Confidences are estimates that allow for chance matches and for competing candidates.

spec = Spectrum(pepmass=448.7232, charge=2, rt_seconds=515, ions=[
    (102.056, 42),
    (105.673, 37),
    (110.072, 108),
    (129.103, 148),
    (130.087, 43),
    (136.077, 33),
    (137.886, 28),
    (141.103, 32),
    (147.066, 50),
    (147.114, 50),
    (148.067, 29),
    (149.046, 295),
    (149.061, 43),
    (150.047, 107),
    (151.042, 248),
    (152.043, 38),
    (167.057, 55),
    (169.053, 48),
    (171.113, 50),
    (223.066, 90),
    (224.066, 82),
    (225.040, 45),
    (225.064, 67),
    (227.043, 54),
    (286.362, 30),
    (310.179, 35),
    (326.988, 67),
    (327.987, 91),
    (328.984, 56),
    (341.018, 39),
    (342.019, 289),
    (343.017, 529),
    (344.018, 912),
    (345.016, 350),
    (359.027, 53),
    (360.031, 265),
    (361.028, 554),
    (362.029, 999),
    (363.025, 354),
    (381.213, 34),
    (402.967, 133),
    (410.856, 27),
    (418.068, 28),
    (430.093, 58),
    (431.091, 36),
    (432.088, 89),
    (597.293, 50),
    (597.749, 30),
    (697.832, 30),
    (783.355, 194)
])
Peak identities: 147.114 [y1 +K], 310.179 [y2 +Y], 381.213 [y3 +A], 597.293 [y5 +SE], 783.355 [y7 +GE], 171.113 [b2 +LG], 129.103 [y1-H2O], 130.087 [y1-NH3], 102.056 [imm. E], 136.077 [imm. Y]
Peptide candidates:
- LGESEAYK, 0.90
Mods: none
Chemical formula: C39H61N9O15
Monoisotopic mass: 895.4287 Da
Error: +3.5 ppm
Backbone bonds with an ion: 6 of 7
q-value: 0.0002
Protein match: Mitochondrial import inner membrane translocase subunit TIM44 (TIM44, Q01852)
Residues: 82-89
Taxon: Saccharomyces cerevisiae
Stretches of unproven order: S4-E5

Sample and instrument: This sample is of Saccharomyces cerevisiae origin. Experimental condition: material: mitochondria; genotype: wild type; method: Orbitrap Exploris 480, DDA positive mode. The peptides result from digestion with trypsin. Fragmentation | HCD.